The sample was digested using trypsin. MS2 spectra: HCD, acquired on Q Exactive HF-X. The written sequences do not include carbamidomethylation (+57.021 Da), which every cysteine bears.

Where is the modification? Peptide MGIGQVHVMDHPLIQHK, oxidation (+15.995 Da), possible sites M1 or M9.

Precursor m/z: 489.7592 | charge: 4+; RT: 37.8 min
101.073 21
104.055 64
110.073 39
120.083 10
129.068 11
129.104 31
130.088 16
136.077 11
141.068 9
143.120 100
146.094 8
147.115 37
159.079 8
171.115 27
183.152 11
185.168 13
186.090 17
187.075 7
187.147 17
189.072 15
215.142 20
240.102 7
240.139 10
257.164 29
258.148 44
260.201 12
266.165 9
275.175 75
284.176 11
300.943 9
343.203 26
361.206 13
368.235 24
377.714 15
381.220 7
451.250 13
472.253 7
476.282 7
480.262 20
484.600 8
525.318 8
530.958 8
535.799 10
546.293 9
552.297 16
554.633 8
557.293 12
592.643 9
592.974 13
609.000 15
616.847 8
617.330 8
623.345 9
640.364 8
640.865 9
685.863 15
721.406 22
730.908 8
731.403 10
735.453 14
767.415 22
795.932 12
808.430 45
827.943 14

Fits M9, not M1: b2 at 189.072, y14^3 at 552.297 and y16^3 at 609.000. The modification is assigned to M9: MGIGQVHVM(ox)DHPLIQHK.

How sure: very high
Explained peaks: 104.055 = imm M, 110.073 = imm H, 147.115 = y1, 129.104 = y1-18, 368.235 = y6^2, 101.073 = imm Q, 552.297 = y14^3, 130.088 = y1-17, 189.072 = b2, 609.000 = y16^3, 685.863 = y11^2, 735.453 = y6, 827.943 = y14^2, 284.176 = y2, 266.165 = y2-18, 617.330 = y10^2, 525.318 = y4